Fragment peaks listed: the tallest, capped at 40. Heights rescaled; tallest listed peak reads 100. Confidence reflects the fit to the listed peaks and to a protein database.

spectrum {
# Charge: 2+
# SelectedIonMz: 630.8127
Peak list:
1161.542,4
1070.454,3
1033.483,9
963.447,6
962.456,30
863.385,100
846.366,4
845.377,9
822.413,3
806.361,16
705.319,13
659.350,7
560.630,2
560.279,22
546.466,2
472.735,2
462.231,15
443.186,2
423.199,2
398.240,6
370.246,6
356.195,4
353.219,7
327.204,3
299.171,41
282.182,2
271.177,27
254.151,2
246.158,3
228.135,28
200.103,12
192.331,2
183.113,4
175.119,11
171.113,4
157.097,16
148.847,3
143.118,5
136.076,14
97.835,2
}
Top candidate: VGAAVGTGADTGER (0.99)
Modified residues: none; Calculated mass: 1259.6106 Da; Error: +0.2 ppm; Share of listed intensity explained: 78%; Cleavages seen: 9 of 13; Protein match: Inosine-5'-monophosphate dehydrogenase (guaB, A0A069Q6I8); Protein positions: 219-232; Taxon: Pseudomonas aeruginosa; Order not fixed by the main ion series: G8-D10, T11-E13
Annotated peaks:
863.39	y9
299.17	b4
962.46	y10
228.14	b3
271.18	a4
806.36	y8
157.10	b2
462.23	y4
705.32	y7
200.10	int. GAA
175.12	y1
1033.48	y11
845.38	y9-H2O
398.24	b5
370.25	a5
143.12	int. AV-CO
1161.54	y13
846.37	y9-NH3
171.11	int. AV

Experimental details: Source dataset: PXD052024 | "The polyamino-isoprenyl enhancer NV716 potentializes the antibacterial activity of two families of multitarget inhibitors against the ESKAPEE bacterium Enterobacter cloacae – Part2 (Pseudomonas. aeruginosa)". The sample is from Pseudomonas aeruginosa BWHPSA046. Lysate (1 mg/mL) incubated with CyC32yne 200 µM or DMSO overnight; click reaction with desthiobiotin-PEG3-azide; acetone precipitation; streptavidin enrichment; in-gel trypsin digestion; nanoLC-MS/MS on Q Exactive Plus (HCD). Sample details: strain: PAO1; material: total cell lysate; extract: streptavidin enrichment of desthiobiotin-clicked proteins. For digestion, trypsin was used. Instrument for these spectra: Q Exactive Plus. Where isotope peaks gave a fragment's charge, it was converted to its singly charged m/z.